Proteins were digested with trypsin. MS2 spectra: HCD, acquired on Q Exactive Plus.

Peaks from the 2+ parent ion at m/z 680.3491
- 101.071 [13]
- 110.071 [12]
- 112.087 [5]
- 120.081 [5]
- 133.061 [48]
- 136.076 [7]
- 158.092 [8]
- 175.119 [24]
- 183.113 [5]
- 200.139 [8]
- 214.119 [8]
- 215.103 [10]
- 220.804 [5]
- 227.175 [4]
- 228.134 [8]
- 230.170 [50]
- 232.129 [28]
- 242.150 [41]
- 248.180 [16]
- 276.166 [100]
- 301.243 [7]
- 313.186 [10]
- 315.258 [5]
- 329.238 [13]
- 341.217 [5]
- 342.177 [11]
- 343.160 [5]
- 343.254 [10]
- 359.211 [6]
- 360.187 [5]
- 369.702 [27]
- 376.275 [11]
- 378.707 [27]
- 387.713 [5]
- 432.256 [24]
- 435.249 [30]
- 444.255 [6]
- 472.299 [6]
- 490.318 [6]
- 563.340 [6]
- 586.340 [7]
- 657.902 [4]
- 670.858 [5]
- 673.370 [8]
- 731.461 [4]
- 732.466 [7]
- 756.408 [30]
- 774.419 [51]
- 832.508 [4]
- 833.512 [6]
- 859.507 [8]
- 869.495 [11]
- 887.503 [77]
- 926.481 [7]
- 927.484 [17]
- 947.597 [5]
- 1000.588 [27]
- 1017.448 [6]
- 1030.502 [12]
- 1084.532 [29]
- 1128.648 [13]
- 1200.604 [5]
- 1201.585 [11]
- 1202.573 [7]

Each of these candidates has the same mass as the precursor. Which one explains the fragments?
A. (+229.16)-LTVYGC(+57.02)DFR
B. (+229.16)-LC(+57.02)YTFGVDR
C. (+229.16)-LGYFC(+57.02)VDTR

Option: C; peptide: (+229.16)-LGYFC(+57.02)VDTR. Ion matches (b and y): 3 for A, 3 for B and 6 for C.

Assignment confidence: high, 95%
Fragment matches: 112.087 (Imm-R-17), 120.081 (Imm-F), 136.076 (Imm-Y), 158.092 (y1-17), 175.119 (y1), 230.170 (tag ion), 276.166 (y2), 315.258 (a1), 343.254 (b1), 563.340 (b3), 1017.448 (y8), 1084.532 (b7)